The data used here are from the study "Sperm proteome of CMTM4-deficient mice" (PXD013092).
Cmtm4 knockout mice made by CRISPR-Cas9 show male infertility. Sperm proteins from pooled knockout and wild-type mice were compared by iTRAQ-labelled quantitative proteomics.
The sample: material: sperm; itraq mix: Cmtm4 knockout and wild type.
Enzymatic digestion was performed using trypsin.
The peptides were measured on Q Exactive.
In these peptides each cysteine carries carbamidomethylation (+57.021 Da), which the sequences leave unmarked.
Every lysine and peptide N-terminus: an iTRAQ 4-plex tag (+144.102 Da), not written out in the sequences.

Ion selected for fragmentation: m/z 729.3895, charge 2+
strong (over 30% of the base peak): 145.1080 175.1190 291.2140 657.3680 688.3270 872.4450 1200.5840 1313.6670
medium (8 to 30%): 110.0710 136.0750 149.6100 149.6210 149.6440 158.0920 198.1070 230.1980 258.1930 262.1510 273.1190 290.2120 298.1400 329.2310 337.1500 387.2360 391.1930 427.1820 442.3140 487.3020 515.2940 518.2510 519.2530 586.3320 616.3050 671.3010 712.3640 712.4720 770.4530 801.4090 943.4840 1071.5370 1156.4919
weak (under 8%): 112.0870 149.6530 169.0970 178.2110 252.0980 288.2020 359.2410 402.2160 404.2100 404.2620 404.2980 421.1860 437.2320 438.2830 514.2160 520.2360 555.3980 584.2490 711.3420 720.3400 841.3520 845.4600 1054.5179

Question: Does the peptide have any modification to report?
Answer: Negative.

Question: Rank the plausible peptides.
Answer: LEQAALPAEESR - 0.99

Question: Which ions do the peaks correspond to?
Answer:
mz,ion
112.0870,imm. R-NH3
145.1080,intact tag
158.0920,y1-NH3+
169.0970,internal-PA
175.1190,y1+
230.1980,a1+
258.1930,b1+
262.1510,y2+
298.1400,internal-PAE
359.2410,a2+
387.2360,b2+
391.1930,y3+
427.1820,internal-PAEE
487.3020,a3+
514.2160,internal-PAEES
515.2940,b3+
520.2360,y4+
586.3320,b4+
657.3680,b5+
671.3010,y6-NH3+
688.3270,y6+
770.4530,b6+
801.4090,y7+
872.4450,y8+
943.4840,y9+
1054.5179,y10-NH3+
1071.5370,y10+
1200.5840,y11+

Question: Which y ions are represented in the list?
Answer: y1, y2, y3, y4, y6, y7, y8, y9, y10 and y11.

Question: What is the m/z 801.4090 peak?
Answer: It is y7+ at m/z 801.4090: the last 7 residues (LPAEESR), charge 1+.

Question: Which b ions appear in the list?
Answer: b1, b2, b3, b4, b5 and b6.

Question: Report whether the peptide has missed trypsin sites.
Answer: Zero missed sites.